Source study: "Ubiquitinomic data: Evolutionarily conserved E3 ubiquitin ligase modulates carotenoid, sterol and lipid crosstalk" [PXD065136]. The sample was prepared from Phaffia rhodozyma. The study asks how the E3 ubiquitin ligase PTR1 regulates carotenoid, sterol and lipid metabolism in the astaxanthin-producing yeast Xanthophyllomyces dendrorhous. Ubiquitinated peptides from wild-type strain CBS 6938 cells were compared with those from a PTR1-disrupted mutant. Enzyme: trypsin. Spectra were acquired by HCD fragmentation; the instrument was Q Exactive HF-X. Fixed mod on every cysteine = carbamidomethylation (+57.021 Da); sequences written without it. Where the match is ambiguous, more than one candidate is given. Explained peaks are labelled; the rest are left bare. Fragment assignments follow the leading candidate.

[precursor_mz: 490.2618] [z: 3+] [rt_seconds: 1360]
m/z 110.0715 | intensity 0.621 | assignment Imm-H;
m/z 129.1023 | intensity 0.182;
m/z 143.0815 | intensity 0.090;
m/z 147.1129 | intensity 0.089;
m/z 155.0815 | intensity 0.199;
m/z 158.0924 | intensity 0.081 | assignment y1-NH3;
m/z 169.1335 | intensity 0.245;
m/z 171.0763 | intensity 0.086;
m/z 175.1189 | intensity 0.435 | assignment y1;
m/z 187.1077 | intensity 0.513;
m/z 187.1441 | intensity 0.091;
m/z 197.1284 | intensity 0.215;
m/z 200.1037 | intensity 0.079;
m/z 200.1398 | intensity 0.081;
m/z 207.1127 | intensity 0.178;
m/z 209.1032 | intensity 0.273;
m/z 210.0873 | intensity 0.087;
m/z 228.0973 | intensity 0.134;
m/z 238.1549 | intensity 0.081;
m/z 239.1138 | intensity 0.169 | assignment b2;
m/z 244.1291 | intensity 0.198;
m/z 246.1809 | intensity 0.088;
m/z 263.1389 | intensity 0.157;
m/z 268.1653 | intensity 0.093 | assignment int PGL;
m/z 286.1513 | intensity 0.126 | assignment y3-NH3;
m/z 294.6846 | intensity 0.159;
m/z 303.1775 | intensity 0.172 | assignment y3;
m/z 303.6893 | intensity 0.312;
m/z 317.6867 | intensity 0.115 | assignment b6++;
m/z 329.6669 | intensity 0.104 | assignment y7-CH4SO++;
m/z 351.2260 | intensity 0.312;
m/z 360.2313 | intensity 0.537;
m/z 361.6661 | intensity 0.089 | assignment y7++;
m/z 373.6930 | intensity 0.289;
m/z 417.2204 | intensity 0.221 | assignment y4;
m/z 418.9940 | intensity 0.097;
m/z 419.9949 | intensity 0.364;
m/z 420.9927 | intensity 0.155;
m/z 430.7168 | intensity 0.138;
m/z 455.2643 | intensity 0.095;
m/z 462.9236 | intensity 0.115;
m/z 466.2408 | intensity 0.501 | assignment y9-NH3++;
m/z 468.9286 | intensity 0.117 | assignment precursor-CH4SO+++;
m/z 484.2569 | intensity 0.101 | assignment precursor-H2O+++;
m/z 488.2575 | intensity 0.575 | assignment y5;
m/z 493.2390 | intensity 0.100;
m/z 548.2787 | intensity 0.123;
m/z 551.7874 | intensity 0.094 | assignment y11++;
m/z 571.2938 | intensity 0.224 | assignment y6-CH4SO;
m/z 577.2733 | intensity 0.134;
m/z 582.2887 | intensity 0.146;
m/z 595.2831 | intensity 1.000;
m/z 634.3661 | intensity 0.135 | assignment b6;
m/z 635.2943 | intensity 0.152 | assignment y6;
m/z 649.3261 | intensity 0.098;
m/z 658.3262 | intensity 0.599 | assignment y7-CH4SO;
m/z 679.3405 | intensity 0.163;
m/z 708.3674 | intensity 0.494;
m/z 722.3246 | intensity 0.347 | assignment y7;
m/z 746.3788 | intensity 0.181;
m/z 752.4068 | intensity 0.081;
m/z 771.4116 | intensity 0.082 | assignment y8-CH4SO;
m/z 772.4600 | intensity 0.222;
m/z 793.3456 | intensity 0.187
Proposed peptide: HTKPGLLSM[+15.9949]ANAGR - firm, 99%
Chemical formula: C61H105N21O19S | Matched intensity: 38% | Cleavages seen: 9 of 13 | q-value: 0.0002 | Protein: Peptidyl-prolyl cis-trans isomerase (A0A0F7SET7) | Species: Phaffia rhodozyma